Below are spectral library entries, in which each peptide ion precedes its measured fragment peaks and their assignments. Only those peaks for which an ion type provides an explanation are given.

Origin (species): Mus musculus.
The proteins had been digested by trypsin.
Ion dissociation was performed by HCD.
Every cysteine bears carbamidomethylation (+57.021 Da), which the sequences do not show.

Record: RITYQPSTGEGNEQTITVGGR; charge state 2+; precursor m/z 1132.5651
[112.0873,1%] "imm(R-NH3)"
[157.1086,6%] "y1-H2O"
[158.0928,3%] "y1-NH3"
[175.1191,10%] "y1"
[226.1189,2%] "int(QP)"
[272.1354,5%] "y3-NH3"
[289.1625,6%] "y3"
[371.2048,2%] "y4-NH3"
[388.2303,3%] "y4"
[472.2526,4%] "y5-NH3"
[489.2781,4%] "y5"
[534.3053,3%] "b4"
[602.3647,1%] "y6"
[645.3363,5%] "b5-NH3"
[662.3638,15%] "b5"
[823.3807,2%] "b15-NH3++"
[831.4710,8%] "y8"
[831.8870,3%] "b15++"
[929.9434,3%] "b17-H2O++"
[988.4817,4%] "b18++"
[1114.5654,3%] "y11-NH3"
[1115.5546,7%] "b10-H2O"
[1116.5420,2%] "b10-NH3"
[1123.5624,33%] "prec-H2O++"
[1124.0575,100%] "prec-NH3++"
[1190.5656,2%] "b11"
[1304.6265,1%] "b12"
[1433.6667,8%] "b13"
[1602.7773,8%] "y16"
[1775.8506,3%] "b16"
[2108.0068,2%] "y20"
Confidence: 99%

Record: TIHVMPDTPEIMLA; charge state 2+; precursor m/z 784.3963
[102.0552,24%] "imm(E)"
[104.0531,65%] "imm(M)"
[110.0715,68%] "imm(H)"
[187.1437,22%] "a2"
[197.1281,19%] "b2-H2O"
[203.1387,53%] "y2"
[215.1387,21%] "b2"
[314.1335,16%] "int(PDT)"
[340.1857,27%] "int(PEI)"
[352.1969,46%] "b3"
[451.2654,70%] "b4"
[561.2676,25%] "b10++"
[582.3059,79%] "b5"
[877.4208,17%] "b8-H2O"
[895.4319,57%] "b8"
[1121.5269,100%] "b10"
[1234.6115,32%] "b11"
Confidence: 99%

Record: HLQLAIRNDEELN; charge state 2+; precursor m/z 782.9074
[110.0715,84%] "imm(H)"
[133.0607,16%] "y1"
[223.1550,84%] "a2"
[229.1180,3%] "y2-NH3"
[242.1496,4%] "int(LQ)"
[246.1442,7%] "y2"
[251.1498,100%] "b2"
[361.1976,33%] "b3-H2O"
[379.2083,10%] "b3"
[464.2969,2%] "a4"
[492.2923,8%] "b4"
[531.2959,10%] "b9++"
[563.3300,6%] "b5"
[595.8173,9%] "b10++"
[651.8295,3%] "b11-NH3++"
[660.3379,40%] "b11++"
[676.4133,4%] "b6"
[716.8804,12%] "b12++"
[773.9026,5%] "prec-H2O++"
[774.3948,14%] "prec-NH3++"
[889.3983,5%] "y7"
[985.4556,2%] "y8-NH3"
[1002.4839,5%] "y8"
[1056.4943,5%] "y9-NH3"
[1061.5834,4%] "b9"
[1073.5204,11%] "y9"
[1169.5811,7%] "y10-NH3"
[1186.6044,13%] "y10"
[1190.6299,3%] "b10"
[1296.6562,5%] "y11-H2O"
[1297.6383,26%] "y11-NH3"
[1314.6641,24%] "y11"
[1319.6703,8%] "b11"
[1410.7213,5%] "y12-NH3"
[1427.7458,9%] "y12"
Confidence: 99%

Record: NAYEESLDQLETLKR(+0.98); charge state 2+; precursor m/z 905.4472
[101.0712,12%] "imm(Q)"
[102.0552,15%] "imm(E)"
[136.0755,100%] "imm(Y)"
[158.0921,48%] "a2"
[159.0761,14%] "y1-NH3"
[176.1024,9%] "y1"
[186.0869,49%] "b2"
[197.1280,17%] "int(TL-H2O)"
[201.1227,6%] "int(SL)"
[207.1120,7%] "int(AY-CO)"
[215.1386,33%] "int(TL)"
[225.1228,14%] "int(LE-H2O)"
[235.1068,6%] "int(AY)"
[241.0816,15%] "int(EE-H2O)"
[242.1492,7%] "int(QL)"
[242.1856,7%] "int(LK)"
[243.1334,20%] "int(LE)"
[244.0927,7%] "int(DQ)"
[259.0920,24%] "int(EE)"
[265.1176,14%] "int(YE-CO)"
[287.1707,11%] "y2-NH3"
[293.1123,33%] "int(YE)"
[304.1971,33%] "y2"
[331.1401,8%] "b3-H2O"
[332.1234,9%] "b3-NH3"
[349.1497,57%] "b3"
[357.1760,6%] "int(LDQ)"
[417.2805,8%] "y3"
[422.1544,12%] "int(YEE)"
[478.1922,10%] "b4"
[501.3010,7%] "y4-NH3"
[518.3279,14%] "y4"
[647.3685,8%] "y5"
[986.5120,9%] "y8-NH3"
[1003.5442,8%] "y8"
[1186.6240,6%] "y10-NH3"
[1203.6542,6%] "y10"
[1315.6746,6%] "y11-NH3"
Confidence: 90%